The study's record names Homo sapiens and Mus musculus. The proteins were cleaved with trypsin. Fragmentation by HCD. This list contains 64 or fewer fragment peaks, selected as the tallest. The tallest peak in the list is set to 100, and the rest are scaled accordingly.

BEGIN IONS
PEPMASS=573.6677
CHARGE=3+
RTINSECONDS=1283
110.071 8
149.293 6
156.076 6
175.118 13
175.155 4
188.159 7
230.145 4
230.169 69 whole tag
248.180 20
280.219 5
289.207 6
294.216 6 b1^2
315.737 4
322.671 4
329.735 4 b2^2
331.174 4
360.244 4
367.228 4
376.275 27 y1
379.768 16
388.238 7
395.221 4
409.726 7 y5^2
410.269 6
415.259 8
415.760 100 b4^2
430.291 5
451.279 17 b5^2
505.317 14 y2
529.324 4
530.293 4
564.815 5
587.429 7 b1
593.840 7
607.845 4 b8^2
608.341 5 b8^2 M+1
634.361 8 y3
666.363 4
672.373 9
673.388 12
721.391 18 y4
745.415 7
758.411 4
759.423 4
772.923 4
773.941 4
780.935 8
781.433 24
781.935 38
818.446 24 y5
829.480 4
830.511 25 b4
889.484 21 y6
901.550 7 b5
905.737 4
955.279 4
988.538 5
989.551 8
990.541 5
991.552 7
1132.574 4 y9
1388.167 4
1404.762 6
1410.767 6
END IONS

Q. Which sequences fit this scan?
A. [+229.1629]-K[+229.1629]AGDAPSEEK[+229.1629]
Posterior probability: 99%
Not ruled out: none in contention

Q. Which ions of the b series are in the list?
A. b1, b2, b4, b5 and b8.

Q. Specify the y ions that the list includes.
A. y1, y2, y3, y4, y5, y6 and y9.

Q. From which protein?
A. Neuromodulin (Gap43, P06837, Mus musculus), residues 104 to 113.